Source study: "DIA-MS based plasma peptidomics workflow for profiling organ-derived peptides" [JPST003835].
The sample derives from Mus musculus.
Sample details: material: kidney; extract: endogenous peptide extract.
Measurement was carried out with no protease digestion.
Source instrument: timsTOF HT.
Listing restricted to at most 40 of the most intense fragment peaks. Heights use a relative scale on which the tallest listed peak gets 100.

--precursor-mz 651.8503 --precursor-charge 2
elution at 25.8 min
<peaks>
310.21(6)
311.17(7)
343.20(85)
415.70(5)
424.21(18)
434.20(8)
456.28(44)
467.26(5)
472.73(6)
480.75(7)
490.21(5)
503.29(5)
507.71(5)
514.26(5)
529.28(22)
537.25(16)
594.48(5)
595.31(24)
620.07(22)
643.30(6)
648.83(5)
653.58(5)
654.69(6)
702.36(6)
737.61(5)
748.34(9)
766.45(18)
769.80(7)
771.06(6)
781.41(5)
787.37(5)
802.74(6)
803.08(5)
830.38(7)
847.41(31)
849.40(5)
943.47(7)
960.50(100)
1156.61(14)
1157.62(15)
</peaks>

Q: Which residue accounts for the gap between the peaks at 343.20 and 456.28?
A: The spacing of 113.08 matches leucine or isoleucine (L/I), whose residue mass is 113.08.

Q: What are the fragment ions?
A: y3 +PVQ at 343.20, y4 +L at 456.28, y7 +PNV at 766.45, b4 at 537.25, b6 +PN at 748.34, b7 +V at 847.41, b7^2+ at 424.21, b8 +L at 960.50, b8^2+ at 480.75, b9^2+ +P at 529.28, b10 +V at 1156.61, b7-17 at 830.38, b7-17^2+ at 415.70, b8-17 at 943.47, internal VLP at 310.21, internal PNV at 311.17, b10 isotope at 1157.62

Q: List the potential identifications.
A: MKYNPNVLPVQ
Posterior probability: 99%

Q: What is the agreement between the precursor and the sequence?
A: The calculated m/z comes out at 651.8474, for an error of +4.5 ppm.